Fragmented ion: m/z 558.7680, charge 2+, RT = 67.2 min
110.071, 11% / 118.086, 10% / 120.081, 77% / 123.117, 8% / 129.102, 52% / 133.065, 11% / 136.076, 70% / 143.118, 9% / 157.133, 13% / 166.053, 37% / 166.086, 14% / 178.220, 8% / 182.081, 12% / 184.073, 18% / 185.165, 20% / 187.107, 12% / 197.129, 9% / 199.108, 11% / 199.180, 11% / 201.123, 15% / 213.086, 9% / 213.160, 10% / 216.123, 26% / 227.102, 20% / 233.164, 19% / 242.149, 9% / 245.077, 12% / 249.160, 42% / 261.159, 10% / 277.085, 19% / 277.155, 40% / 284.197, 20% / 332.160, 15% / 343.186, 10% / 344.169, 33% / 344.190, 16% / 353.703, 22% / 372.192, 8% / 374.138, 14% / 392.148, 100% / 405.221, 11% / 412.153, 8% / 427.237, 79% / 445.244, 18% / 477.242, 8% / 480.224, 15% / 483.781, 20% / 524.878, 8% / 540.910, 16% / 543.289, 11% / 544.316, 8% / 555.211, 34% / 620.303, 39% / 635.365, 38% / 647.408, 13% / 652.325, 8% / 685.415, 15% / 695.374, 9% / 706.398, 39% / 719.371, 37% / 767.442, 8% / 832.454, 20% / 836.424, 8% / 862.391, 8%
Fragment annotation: y3 = 392.15; imm. Y = 136.08; a2 = 249.16; b2 = 277.16; y1 = 166.05; y4 = 555.21; y2-H2O = 277.09; b4-H2O = 445.24; y3-H2O = 374.14; b5-H2O = 544.32
ID: YLVSVYPEM[+15.9949]
ID confidence: 0.99
PTMs: oxidation on M9 | Theoretical neutral mass: 1115.5209 Da | Mass error: +0.5 ppm | Intensity explained: 28% | Backbone bonds with an ion: 4 of 8 | Protein: Polypeptide N-acetylgalactosaminyltransferase 18 (GALNT18, Q6P9A2) | Observed mass: 1115.521 Da | Stretches of unproven order: Y1-L2, V3-V5, P7-E8

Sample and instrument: organism=Homo sapiens. Recorded for this sample: extract: HLA-I bound peptides (immunoprecipitation). There was no protease digestion in this experiment. Instrument = Orbitrap Fusion Lumos; fragmentation = HCD.